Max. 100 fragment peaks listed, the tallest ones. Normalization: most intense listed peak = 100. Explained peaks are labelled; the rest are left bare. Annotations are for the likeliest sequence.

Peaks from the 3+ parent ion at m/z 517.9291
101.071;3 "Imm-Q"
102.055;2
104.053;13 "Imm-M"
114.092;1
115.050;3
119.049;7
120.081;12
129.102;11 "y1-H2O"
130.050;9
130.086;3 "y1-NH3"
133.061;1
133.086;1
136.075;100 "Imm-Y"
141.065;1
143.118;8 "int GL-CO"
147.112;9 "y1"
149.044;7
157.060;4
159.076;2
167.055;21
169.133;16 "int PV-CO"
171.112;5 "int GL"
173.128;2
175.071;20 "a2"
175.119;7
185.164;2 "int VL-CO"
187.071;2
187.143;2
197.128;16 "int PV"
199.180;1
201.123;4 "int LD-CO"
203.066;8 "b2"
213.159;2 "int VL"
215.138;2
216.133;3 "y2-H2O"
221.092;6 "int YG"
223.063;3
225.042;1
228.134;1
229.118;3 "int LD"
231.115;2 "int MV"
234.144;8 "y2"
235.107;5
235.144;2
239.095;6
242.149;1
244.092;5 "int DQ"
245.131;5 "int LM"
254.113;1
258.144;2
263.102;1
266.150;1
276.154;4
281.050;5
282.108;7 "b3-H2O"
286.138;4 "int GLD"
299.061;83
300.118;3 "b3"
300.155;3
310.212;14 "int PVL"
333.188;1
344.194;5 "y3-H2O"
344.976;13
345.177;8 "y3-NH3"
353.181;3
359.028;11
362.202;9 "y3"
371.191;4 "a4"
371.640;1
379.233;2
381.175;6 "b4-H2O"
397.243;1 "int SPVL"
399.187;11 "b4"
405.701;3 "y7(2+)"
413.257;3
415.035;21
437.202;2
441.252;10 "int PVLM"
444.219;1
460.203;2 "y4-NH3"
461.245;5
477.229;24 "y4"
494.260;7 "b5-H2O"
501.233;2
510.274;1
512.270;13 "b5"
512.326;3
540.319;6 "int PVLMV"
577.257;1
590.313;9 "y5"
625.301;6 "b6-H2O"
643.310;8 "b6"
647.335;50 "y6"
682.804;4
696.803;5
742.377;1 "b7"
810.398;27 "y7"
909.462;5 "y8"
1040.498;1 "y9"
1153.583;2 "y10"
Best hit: DSPVLMVYGLDQSK
Certainty: 99%
Modified residues: none
Mass error: +0.3 ppm
Matched intensity: 63%
Cleavages seen: 12 of 13
From protein: Heterogeneous nuclear ribonucleoprotein L (HNRNPL, P14866)
Species: Homo sapiens
Neutral mass: 1550.765 Da
Stretches of unproven order: D1-S2

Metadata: The sample comes from Homo sapiens. Acquired with HCD fragmentation.